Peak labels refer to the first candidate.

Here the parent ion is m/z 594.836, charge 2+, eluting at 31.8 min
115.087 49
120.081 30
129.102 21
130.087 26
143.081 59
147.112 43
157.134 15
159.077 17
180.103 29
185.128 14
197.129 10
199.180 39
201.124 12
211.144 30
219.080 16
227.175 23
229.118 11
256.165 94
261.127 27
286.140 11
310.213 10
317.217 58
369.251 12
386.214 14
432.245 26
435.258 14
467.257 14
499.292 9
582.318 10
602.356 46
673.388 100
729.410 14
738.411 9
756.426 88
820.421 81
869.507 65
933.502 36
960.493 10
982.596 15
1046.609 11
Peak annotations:
  147.11 y1
  317.22 y3
  432.25 y4
  602.36 y6
  673.39 y7
  820.42 y8
  933.50 y9
  467.26 y9^2+
  143.08 b2
  256.17 b3
  369.25 b4
  129.10 y1-18
  130.09 y1-17
  756.43 y8-64
  869.51 y9-64
  435.26 y9-64^2+
  982.60 y10-64
  115.09 a2
  157.13 int. AL-28
  185.13 int. AL
  199.18 int. LL-28
  201.12 int. LD-28
  219.08 int. M[+15.9949]A
  227.18 int. LL
  229.12 int. LD
  261.13 int. LM[+15.9949]
  286.14 int. GLD
Proposed sequence: AALLM[+15.9949]AGLDGIK
Confidence in the match: 0.99
Other candidates: none in contention
Cleavages seen: 8 of 11; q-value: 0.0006; Measured neutral mass: 1187.657 Da

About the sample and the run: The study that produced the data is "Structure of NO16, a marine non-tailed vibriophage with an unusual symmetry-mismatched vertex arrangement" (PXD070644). The study's record names Vibrio anguillarum and Elsinorevirus NO16. The sample: material: SDS-PAGE gel band (60 kDa) of purified phage preparation; extract: in-gel trypsin digestion. The protein sample was treated with trypsin for digestion. Fragment spectra were generated by HCD and measured on Orbitrap Exploris 240.